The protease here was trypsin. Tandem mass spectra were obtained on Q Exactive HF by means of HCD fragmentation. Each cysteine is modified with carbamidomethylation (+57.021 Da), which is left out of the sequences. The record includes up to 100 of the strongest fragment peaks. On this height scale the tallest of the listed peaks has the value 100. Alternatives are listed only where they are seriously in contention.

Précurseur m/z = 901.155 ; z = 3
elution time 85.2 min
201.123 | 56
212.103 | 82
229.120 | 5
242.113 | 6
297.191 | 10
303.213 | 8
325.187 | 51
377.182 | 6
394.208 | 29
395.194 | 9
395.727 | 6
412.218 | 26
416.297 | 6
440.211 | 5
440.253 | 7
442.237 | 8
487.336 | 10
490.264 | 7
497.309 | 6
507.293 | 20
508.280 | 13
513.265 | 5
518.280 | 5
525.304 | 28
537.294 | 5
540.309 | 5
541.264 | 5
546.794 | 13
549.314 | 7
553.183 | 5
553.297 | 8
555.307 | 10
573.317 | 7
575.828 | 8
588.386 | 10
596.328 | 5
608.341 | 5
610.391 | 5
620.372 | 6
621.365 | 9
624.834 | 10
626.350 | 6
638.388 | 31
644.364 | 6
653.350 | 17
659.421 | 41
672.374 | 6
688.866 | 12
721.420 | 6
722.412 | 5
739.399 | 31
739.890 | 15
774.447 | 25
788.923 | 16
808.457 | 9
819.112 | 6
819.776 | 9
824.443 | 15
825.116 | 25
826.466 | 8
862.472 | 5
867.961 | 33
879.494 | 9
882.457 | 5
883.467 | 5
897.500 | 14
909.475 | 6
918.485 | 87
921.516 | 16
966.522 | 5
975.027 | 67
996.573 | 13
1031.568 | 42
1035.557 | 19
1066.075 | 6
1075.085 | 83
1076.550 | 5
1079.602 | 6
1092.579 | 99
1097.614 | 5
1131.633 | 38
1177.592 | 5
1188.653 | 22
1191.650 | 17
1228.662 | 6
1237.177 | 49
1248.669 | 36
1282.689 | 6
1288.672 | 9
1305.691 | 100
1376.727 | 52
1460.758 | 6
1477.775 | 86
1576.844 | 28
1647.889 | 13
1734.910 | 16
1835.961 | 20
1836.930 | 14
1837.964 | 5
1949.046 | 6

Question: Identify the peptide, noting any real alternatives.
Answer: DIPNLSLITSAVTAGGVGNFDATALRK (confidence 99%)

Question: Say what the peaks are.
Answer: 201.12 [a2] | 212.10 [int. PN] | 229.12 [b2] | 303.21 [y2] | 325.19 [int. IPN] | 412.22 [a4] | 416.30 [y3] | 440.21 [b4] | 487.34 [y4] | 518.28 [y9++] | 525.30 [a5] | 546.79 [y10++] | 553.30 [b5] | 588.39 [y5] | 596.33 [y11++] | 624.83 [y12++] | 638.39 [int. PNLSLI] | 653.35 [y13++] | 659.42 [y6] | 688.87 [y14++] | 739.40 [y15++] | 774.45 [y7] | 788.92 [y16++] | 824.44 [y17++] | 825.12 [y25+++] | 867.96 [y18++] | 909.48 [y19-H2O++] | 918.49 [y19++] | 921.52 [y8] | 966.52 [y20-NH3++] | 975.03 [y20++] | 1031.57 [y21++] | 1035.56 [y9] | 1066.08 [y22-H2O++] | 1075.09 [y22++] | 1092.58 [y10] | 1131.63 [y23++] | 1188.65 [y24++] | 1191.65 [y11] | 1228.66 [y25-NH3++] | 1237.18 [y25++] | 1248.67 [y12] | 1288.67 [y13-NH3] | 1305.69 [y13] | 1376.73 [y14] | 1460.76 [y15-NH3] | 1477.78 [y15] | 1576.84 [y16] | 1647.89 [y17] | 1734.91 [y18] | 1835.96 [y19] | 1949.05 [y20]